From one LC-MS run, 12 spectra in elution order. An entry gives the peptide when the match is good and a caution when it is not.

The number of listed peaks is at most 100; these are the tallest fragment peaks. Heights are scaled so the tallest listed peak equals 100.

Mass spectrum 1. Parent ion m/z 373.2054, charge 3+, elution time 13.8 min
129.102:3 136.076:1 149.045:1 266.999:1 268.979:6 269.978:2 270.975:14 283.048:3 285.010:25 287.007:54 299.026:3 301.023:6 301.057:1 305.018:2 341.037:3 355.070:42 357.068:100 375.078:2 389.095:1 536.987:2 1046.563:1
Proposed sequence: ATEKHLQKY (60%)
Peaks accounted for:
m/z 1046.563: y8
m/z 136.076: imm Y

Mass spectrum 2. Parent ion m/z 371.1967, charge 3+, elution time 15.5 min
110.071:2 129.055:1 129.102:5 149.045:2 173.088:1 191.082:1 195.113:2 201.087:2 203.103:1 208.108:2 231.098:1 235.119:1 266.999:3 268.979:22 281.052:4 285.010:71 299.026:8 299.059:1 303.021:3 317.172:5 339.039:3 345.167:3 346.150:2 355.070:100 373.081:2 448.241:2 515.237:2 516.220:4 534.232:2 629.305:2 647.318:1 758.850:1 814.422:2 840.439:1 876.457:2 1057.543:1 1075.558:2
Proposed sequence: QPHSTIKTEA (60%)
Peaks accounted for:
m/z 448.241: y4
m/z 201.087: y2-18
m/z 208.108: b2-18
m/z 345.167: b3-18
m/z 346.150: b3-17
m/z 173.088: b3-18^2+
m/z 534.232: b5-17
m/z 647.318: b6-17
m/z 876.457: b8-17
m/z 110.071: imm H

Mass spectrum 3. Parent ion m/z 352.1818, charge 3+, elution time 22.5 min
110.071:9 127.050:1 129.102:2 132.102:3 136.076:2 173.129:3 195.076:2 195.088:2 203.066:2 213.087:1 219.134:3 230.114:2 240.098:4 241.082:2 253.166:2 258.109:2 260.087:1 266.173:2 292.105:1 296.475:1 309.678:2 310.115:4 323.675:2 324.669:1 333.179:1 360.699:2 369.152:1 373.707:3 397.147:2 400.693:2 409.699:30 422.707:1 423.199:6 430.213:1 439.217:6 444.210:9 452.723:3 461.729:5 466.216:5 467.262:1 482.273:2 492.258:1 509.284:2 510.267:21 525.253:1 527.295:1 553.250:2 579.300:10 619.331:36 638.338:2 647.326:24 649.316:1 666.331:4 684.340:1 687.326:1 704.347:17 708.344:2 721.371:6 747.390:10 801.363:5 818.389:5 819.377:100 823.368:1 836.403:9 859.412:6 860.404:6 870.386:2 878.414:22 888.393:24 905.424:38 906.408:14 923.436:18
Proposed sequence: QEIRHGDSI (99%)
Cleavages seen: 6 of 8
Organism: Homo sapiens
Peaks accounted for:
m/z 132.102: y1
m/z 219.134: y2
m/z 684.340: y6
m/z 258.109: b2
m/z 527.295: b4
m/z 721.371: b6
m/z 836.403: b7
m/z 923.436: b8
m/z 666.331: y6-18
m/z 240.098: b2-18
m/z 241.082: b2-17
m/z 509.284: b4-18
m/z 510.267: b4-17
m/z 647.326: b5-17
m/z 323.675: b5-18^2+
m/z 704.347: b6-17
m/z 818.389: b7-18
m/z 819.377: b7-17
m/z 409.699: b7-18^2+
m/z 905.424: b8-18
m/z 906.408: b8-17
m/z 230.114: a2
m/z 195.088: internal HG
m/z 203.066: internal DS
m/z 260.087: internal GDS
m/z 310.115: internal HGD
m/z 397.147: internal HGDS
m/z 466.216: internal RHGD
m/z 110.071: imm H

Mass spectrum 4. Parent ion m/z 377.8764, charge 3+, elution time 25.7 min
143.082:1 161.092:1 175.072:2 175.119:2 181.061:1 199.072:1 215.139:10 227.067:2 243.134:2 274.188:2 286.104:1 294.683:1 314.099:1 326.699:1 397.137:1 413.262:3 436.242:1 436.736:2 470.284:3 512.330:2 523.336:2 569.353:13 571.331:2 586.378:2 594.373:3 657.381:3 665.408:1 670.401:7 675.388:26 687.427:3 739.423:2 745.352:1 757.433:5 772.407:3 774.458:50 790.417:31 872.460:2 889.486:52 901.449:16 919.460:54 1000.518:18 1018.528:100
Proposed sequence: IEDSTGVRRV (99%)
Cleavages seen: 6 of 9
Organism: Homo sapiens
Peaks accounted for:
m/z 274.188: y2
m/z 586.378: y5
m/z 687.427: y6
m/z 774.458: y7
m/z 889.486: y8
m/z 1018.528: y9
m/z 243.134: b2
m/z 413.262: y3-17
m/z 512.330: y4-17
m/z 569.353: y5-17
m/z 670.401: y6-17
m/z 757.433: y7-17
m/z 872.460: y8-17
m/z 436.242: y8-18^2+
m/z 436.736: y8-17^2+
m/z 1000.518: y9-18
m/z 215.139: a2

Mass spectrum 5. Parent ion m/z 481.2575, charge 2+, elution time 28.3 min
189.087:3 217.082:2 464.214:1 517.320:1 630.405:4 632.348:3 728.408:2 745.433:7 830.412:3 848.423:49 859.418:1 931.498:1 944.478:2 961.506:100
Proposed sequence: SEDRSVRI (90%)
Cleavages seen: 3 of 7
Organism: Homo sapiens
Peaks accounted for:
m/z 630.405: y5
m/z 745.433: y6
m/z 217.082: b2
m/z 830.412: b7
m/z 728.408: y6-17
m/z 189.087: a2
m/z 961.506: precursor

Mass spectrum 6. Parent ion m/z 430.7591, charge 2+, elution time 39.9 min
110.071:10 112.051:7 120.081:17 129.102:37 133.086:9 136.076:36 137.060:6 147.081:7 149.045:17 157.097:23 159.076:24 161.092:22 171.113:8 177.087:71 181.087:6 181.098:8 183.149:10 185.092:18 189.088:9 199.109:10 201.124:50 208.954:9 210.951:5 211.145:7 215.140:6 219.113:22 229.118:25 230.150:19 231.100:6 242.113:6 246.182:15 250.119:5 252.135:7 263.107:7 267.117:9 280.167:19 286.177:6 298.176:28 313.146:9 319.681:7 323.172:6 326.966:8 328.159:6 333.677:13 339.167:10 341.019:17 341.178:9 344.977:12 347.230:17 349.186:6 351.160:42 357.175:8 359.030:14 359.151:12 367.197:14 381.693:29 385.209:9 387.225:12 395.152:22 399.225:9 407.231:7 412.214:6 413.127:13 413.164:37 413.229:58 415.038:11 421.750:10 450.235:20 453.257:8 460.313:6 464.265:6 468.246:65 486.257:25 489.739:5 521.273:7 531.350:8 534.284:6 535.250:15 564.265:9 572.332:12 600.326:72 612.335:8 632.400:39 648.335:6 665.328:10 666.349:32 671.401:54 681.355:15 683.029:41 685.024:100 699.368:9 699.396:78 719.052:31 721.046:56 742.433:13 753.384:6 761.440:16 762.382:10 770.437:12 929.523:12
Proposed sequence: VETAITKV (90%)
Cleavages seen: 6 of 7
Organism: Homo sapiens
Peaks accounted for:
m/z 246.182: y2
m/z 347.230: y3
m/z 460.313: y4
m/z 531.350: y5
m/z 632.400: y6
m/z 761.440: y7
m/z 229.118: b2
m/z 201.124: a2
m/z 421.750: precursor-18^2+

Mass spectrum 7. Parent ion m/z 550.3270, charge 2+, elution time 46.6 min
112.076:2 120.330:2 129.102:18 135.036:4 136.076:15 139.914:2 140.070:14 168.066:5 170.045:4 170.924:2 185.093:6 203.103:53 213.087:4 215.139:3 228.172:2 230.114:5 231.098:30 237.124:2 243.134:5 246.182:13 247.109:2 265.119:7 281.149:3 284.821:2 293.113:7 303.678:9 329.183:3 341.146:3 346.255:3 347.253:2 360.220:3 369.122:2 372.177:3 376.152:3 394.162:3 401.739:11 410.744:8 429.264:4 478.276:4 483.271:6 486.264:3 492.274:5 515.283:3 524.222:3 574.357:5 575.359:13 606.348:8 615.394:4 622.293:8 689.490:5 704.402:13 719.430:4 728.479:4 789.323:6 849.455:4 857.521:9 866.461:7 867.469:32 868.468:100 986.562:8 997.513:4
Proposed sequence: IEELNVRKV (90%)
Cleavages seen: 5 of 8
Organism: Homo sapiens
Peaks accounted for:
m/z 246.182: y2
m/z 615.394: y5
m/z 728.479: y6
m/z 857.521: y7
m/z 429.264: y7^2+
m/z 986.562: y8
m/z 243.134: b2
m/z 372.177: b3
m/z 228.172: y2-18
m/z 483.271: b8-17^2+
m/z 215.139: a2

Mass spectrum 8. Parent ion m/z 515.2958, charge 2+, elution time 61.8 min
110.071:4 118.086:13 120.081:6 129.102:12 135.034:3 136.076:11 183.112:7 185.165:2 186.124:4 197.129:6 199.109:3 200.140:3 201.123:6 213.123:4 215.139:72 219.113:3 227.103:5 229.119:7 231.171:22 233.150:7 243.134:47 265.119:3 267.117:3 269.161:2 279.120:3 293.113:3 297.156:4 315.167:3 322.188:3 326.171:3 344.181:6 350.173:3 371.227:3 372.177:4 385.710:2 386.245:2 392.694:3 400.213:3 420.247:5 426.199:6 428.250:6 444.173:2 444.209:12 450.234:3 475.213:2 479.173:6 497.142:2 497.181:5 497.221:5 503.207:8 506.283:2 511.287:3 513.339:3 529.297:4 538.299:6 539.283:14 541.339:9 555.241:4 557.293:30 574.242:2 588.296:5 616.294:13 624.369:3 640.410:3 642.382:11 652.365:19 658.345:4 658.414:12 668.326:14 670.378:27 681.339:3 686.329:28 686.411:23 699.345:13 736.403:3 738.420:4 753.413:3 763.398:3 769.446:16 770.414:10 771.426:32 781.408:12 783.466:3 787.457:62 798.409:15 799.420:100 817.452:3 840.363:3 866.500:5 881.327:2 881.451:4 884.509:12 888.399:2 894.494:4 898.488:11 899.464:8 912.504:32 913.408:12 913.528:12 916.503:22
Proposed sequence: LEEGKEILV (99%)
Cleavages seen: 6 of 8
Organism: Homo sapiens
Peaks accounted for:
m/z 118.086: y1
m/z 231.171: y2
m/z 658.414: y6
m/z 787.457: y7
m/z 916.503: y8
m/z 243.134: b2
m/z 372.177: b3
m/z 557.293: b5
m/z 799.420: b7
m/z 400.213: b7^2+
m/z 912.504: b8
m/z 640.410: y6-18
m/z 769.446: y7-18
m/z 898.488: y8-18
m/z 899.464: y8-17
m/z 539.283: b5-18
m/z 668.326: b6-18
m/z 781.408: b7-18
m/z 894.494: b8-18
m/z 215.139: a2
m/z 344.181: a3
m/z 529.297: a5
m/z 771.426: a7
m/z 884.509: a8
m/z 186.124: internal GK
m/z 297.156: internal EGK-18
m/z 315.167: internal EGK
m/z 371.227: internal KEI
m/z 428.250: internal GKEI
m/z 444.209: internal EEGK

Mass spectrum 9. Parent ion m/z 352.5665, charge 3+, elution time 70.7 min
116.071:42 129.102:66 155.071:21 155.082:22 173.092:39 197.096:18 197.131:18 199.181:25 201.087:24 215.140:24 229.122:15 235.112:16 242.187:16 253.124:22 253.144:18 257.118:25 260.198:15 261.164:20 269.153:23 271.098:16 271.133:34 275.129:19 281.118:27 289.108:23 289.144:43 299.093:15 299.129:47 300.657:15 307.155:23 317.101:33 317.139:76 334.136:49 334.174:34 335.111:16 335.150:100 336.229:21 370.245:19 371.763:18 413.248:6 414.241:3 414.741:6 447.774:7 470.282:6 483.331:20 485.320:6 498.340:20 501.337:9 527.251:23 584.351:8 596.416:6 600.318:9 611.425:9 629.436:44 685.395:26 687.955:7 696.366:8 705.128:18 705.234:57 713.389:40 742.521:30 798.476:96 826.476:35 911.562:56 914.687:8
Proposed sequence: AEIIKQLKI (90%)
Cleavages seen: 5 of 8
Organism: Homo sapiens
Peaks accounted for:
m/z 260.198: y2
m/z 501.337: y4
m/z 629.436: y5
m/z 742.521: y6
m/z 371.763: y6^2+
m/z 201.087: b2
m/z 242.187: y2-18
m/z 483.331: y4-18
m/z 173.092: a2

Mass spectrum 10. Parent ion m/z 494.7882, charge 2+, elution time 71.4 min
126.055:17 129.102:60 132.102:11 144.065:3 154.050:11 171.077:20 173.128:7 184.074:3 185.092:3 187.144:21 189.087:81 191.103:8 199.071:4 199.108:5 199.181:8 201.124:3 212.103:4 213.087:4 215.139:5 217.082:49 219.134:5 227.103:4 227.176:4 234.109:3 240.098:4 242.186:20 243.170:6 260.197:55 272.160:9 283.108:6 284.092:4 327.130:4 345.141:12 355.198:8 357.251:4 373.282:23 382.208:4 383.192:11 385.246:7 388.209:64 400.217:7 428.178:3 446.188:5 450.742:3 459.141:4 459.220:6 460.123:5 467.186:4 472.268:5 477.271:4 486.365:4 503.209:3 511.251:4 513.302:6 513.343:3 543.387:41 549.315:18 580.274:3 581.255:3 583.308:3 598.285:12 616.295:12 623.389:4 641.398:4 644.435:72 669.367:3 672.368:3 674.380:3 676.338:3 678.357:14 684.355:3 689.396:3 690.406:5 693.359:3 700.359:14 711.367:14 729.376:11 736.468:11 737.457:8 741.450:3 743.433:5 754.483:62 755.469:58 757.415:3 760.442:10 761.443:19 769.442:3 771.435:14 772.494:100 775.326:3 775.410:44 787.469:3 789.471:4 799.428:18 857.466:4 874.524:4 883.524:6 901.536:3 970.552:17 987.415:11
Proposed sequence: SEQTGLLKI (99%)
Cleavages seen: 8 of 8
Organism: Homo sapiens
Peaks accounted for:
m/z 132.102: y1
m/z 260.197: y2
m/z 373.282: y3
m/z 486.365: y4
m/z 543.387: y5
m/z 644.435: y6
m/z 772.494: y7
m/z 901.536: y8
m/z 217.082: b2
m/z 345.141: b3
m/z 446.188: b4
m/z 503.209: b5
m/z 616.295: b6
m/z 729.376: b7
m/z 857.466: b8
m/z 242.186: y2-18
m/z 243.170: y2-17
m/z 754.483: y7-18
m/z 755.469: y7-17
m/z 883.524: y8-18
m/z 199.071: b2-18
m/z 327.130: b3-18
m/z 428.178: b4-18
m/z 598.285: b6-18
m/z 711.367: b7-18
m/z 189.087: a2
m/z 199.181: internal LL-28
m/z 227.176: internal LL
m/z 272.160: internal TGL
m/z 385.246: internal TGLL
m/z 400.217: internal QTGL

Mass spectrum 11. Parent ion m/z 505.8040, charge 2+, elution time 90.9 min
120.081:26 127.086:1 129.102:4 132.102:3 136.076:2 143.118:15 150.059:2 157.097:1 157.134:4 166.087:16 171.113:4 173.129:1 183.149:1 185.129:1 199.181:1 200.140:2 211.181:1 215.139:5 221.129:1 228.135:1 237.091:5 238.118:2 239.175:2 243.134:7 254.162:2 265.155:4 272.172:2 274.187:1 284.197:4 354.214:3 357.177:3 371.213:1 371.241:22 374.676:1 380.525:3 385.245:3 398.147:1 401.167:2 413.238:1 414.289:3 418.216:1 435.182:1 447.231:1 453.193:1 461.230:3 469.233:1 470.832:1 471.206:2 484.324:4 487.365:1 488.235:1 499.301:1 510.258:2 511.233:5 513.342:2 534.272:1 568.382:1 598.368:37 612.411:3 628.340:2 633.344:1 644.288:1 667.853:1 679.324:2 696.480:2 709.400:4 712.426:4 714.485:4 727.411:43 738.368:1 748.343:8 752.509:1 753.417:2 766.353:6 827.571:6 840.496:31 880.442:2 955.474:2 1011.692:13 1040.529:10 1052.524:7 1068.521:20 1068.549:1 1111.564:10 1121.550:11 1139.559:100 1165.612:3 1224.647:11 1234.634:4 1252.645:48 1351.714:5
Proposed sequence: GLLENIPRV (99%)
Cleavages seen: 6 of 8
Organism: Homo sapiens
Peaks accounted for:
m/z 274.187: y2
m/z 371.241: y3
m/z 484.324: y4
m/z 598.368: y5
m/z 727.411: y6
m/z 840.496: y7
m/z 171.113: b2
m/z 284.197: b3
m/z 413.238: b4
m/z 354.214: y3-17
m/z 709.400: y6-18
m/z 510.258: b5-17
m/z 143.118: a2
m/z 385.245: a4
m/z 357.177: internal LEN

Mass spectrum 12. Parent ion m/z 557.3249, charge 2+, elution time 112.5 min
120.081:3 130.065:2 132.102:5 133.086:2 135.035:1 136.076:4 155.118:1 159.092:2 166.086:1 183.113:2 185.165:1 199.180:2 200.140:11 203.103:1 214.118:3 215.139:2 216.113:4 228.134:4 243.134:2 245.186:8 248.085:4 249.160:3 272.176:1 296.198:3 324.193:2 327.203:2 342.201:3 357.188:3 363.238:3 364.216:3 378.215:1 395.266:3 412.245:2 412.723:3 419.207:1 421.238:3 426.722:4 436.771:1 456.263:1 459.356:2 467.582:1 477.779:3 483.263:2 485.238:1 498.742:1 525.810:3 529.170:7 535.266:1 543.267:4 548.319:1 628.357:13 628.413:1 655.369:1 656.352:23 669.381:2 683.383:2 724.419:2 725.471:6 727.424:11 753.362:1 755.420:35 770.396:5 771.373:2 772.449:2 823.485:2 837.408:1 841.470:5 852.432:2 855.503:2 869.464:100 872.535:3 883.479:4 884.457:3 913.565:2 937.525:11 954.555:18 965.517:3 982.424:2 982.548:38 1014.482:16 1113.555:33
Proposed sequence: AERWIVNLI (99%)
Cleavages seen: 7 of 8
Organism: Homo sapiens
Peaks accounted for:
m/z 132.102: y1
m/z 245.186: y2
m/z 913.565: y7
m/z 357.188: b3
m/z 543.267: b4
m/z 656.352: b5
m/z 755.420: b6
m/z 378.215: b6^2+
m/z 869.464: b7
m/z 982.548: b8
m/z 342.201: y3-17
m/z 852.432: b7-17
m/z 426.722: b7-17^2+
m/z 965.517: b8-17
m/z 483.263: b8-17^2+
m/z 628.357: a5
m/z 727.424: a6
m/z 841.470: a7
m/z 954.555: a8
m/z 548.319: precursor-18^2+
m/z 200.140: internal NL-28
m/z 214.118: internal VN
m/z 228.134: internal NL
m/z 327.203: internal IVN
m/z 159.092: imm W

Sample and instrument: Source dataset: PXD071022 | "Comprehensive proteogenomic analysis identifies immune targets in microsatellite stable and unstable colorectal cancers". This one is from Homo sapiens. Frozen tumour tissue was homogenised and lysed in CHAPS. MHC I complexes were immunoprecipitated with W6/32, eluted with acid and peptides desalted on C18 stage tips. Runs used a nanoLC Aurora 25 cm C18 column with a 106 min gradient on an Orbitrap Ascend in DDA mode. Sample details: material: primary tumor tissue (large intestine); clinical group: mucinous adenocarcinoma; extract: HLA class I peptides (W6/32 immunoprecipitation). Digestion enzyme: none used. The mass spectrometer used for acquisition was Orbitrap Ascend.